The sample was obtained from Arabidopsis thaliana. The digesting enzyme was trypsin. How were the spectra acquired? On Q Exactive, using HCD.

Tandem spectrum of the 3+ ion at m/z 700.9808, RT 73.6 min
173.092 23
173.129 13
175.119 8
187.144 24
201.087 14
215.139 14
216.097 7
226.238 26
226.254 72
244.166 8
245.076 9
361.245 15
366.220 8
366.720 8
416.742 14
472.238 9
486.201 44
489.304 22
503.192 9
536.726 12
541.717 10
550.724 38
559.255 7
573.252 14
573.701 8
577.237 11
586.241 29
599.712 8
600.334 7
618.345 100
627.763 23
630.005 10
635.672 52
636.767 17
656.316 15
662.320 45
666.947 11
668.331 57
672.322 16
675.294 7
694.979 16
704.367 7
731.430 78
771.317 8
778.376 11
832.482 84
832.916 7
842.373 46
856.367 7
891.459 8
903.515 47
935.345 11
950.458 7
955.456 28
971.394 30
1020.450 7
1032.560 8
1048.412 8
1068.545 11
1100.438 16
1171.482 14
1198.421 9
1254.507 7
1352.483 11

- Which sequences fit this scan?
  AEKDEVS[Phospho]DDEATIEQTLK
Conf.: 0.99
Runners-up: none found

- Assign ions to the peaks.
  - a2, 173.092
- int TI-CO, 187.144
- b2, 201.087
- int TI, 215.139
- int DE, 245.076
- y3, 361.245
- y6^2+, 366.220
- y7^2+, 416.742
- int KDEV, 472.238
- b9-H3PO4^2+, 486.201
- y4, 489.304
- b10-H3PO4^2+, 550.724
- b5, 573.252
- b11-H3PO4^2+, 586.241
- b10^2+, 599.712
- y5-H2O, 600.334
- y5, 618.345
- b12-H3PO4^2+, 636.767
- b6, 672.322
- precursor-H2O^3+, 694.979
- y6, 731.430
- y7, 832.482
- b8-H3PO4, 856.367
- y8, 903.515
- b9-H3PO4, 971.394
- y9, 1032.560
- b10-H3PO4, 1100.438
- b11-H3PO4, 1171.482
- b10, 1198.421
- b12-H2O, 1352.483

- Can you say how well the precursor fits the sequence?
  The computed m/z is 700.9789; the error is therefore +2.8 ppm.

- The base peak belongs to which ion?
  The identity of the m/z 618.345 peak is y5: the last 5 residues (EQTLK), charge 1+.

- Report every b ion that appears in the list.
  b2, b5, b6 and b10.

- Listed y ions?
  y3, y4, y5, y6, y7, y8 and y9.